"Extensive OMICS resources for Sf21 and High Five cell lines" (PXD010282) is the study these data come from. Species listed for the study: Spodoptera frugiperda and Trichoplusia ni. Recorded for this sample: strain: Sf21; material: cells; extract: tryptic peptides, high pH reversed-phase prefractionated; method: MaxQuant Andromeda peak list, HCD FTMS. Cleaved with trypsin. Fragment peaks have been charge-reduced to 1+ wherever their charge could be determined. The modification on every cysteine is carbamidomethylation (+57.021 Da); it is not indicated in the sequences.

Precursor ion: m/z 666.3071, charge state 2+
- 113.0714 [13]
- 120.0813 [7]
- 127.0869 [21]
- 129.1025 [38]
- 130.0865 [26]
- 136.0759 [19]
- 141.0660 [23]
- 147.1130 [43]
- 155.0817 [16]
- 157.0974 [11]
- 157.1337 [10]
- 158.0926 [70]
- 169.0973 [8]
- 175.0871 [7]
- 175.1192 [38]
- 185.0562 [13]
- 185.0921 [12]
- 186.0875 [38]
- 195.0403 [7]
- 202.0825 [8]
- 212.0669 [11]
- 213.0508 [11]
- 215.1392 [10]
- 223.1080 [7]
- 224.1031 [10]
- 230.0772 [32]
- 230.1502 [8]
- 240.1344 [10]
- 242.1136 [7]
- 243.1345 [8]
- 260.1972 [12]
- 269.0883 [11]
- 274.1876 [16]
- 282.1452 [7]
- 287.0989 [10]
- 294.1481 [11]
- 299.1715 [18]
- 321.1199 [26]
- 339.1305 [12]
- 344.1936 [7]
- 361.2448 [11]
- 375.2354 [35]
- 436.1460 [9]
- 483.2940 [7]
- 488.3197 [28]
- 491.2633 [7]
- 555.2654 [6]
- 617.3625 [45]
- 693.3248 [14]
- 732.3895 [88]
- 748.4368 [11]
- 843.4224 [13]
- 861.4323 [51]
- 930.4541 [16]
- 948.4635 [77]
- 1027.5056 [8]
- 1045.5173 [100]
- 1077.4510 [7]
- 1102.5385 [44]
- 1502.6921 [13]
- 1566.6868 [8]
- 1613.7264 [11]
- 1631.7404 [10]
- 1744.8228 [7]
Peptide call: DNGPSEDELTVR, 99%
Modifications: none
Precursor error: -0.3 ppm
Intensity explained: 62%
Backbone bonds with an ion: 10 of 11
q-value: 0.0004
Measured neutral mass: 1330.600 Da
Order not fixed by the main ion series: D1-N2
Interpreted peaks:
- 113.0714 [13] [none]
- 120.0813 [7] [none]
- 127.0869 [21] [GP-CO internal]
- 129.1025 [38] [none]
- 130.0865 [26] [none]
- 136.0759 [19] [none]
- 141.0660 [23] [none]
- 147.1130 [43] [none]
- 155.0817 [16] [GP internal]
- 157.0974 [11] [PS-CO internal]
- 157.1337 [10] [none]
- 158.0926 [70] [y1-NH3]
- 169.0973 [8] [none]
- 175.0871 [7] [none]
- 175.1192 [38] [y1]
- 185.0562 [13] [none]
- 185.0921 [12] [PS internal]
- 186.0875 [38] [none]
- 195.0403 [7] [none]
- 202.0825 [8] [a2]
- 212.0669 [11] [b2-H2O]
- 213.0508 [11] [b2-NH3]
- 215.1392 [10] [LT internal]
- 223.1080 [7] [none]
- 224.1031 [10] [GPS-H2O internal]
- 230.0772 [32] [b2]
- 230.1502 [8] [none]
- 240.1344 [10] [none]
- 242.1136 [7] [GPS internal]
- 243.1345 [8] [EL internal]
- 260.1972 [12] [none]
- 269.0883 [11] [b3-H2O]
- 274.1876 [16] [y2]
- 282.1452 [7] [none]
- 287.0989 [10] [b3]
- 294.1481 [11] [none]
- 299.1715 [18] [none]
- 321.1199 [26] [none]
- 339.1305 [12] [none]
- 344.1936 [7] [none]
- 361.2448 [11] [none]
- 375.2354 [35] [y3]
- 436.1460 [9] [none]
- 483.2940 [7] [none]
- 488.3197 [28] [y4]
- 491.2633 [7] [none]
- 555.2654 [6] [none]
- 617.3625 [45] [y5]
- 693.3248 [14] [none]
- 732.3895 [88] [y6]
- 748.4368 [11] [none]
- 843.4224 [13] [y7-H2O]
- 861.4323 [51] [y7]
- 930.4541 [16] [y8-H2O]
- 948.4635 [77] [y8]
- 1027.5056 [8] [y9-H2O]
- 1045.5173 [100] [y9]
- 1077.4510 [7] [none]
- 1102.5385 [44] [y10]
- 1502.6921 [13] [none]
- 1566.6868 [8] [none]
- 1613.7264 [11] [none]
- 1631.7404 [10] [none]
- 1744.8228 [7] [none]